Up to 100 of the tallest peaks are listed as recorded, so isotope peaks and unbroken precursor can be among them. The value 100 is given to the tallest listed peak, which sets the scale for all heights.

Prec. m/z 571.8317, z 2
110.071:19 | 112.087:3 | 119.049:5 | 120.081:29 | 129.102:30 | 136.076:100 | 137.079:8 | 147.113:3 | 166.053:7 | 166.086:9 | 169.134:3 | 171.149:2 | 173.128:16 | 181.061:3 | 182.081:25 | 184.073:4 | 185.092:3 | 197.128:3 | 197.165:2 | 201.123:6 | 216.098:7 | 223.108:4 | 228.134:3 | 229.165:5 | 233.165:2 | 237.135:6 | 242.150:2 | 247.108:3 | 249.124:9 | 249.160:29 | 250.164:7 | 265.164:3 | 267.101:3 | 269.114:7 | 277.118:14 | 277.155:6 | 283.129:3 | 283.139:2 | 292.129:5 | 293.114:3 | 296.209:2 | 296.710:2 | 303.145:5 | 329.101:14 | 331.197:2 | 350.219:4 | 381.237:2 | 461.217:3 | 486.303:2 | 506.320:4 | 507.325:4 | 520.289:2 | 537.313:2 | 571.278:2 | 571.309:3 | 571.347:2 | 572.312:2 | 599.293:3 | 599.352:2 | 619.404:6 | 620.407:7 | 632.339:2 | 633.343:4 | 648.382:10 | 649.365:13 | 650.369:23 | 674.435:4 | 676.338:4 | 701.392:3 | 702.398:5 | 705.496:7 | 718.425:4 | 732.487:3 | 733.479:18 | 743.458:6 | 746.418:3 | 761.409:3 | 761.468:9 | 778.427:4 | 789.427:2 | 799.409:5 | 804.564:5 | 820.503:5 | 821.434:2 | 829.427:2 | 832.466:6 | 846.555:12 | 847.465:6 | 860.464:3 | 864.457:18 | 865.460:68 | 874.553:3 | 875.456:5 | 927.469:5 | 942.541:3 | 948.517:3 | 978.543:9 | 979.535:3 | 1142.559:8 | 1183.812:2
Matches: {"SLYRKIISY": "confident"}
Mods: none; Formula: C54H87N13O14; Monoisotopic mass: 1141.6495 Da; Precursor mass error: -0.6 ppm; Intensity explained: 27%; Taxon: Homo sapiens; Precursor neutral mass: 1141.649 Da; Residues whose order the peaks leave open: S1-L2, Y3-R4
Labelled peaks:
182.08	y1
269.11	y2
942.54	y7
201.12	b2
520.29	b4
648.38	b5
761.47	b6
381.24	b6^2
874.55	b7
743.46	b6-H2O
173.13	a2
846.56	a7
112.09	immonium R-NH3
136.08	immonium Y
137.08	immonium Y isotope

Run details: The sample was sourced from Homo sapiens. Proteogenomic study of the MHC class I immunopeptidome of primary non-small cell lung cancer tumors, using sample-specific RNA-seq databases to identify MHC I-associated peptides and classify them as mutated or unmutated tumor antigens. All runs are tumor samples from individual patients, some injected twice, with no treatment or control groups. Sample conditions: material: lung tumor tissue; clinical group: non-small cell lung carcinoma; extract: MHC class I immunoprecipitation (W6/32), eluted peptides. The analysis was done without digesting the sample with a protease. Note that the instrument was orbitrap.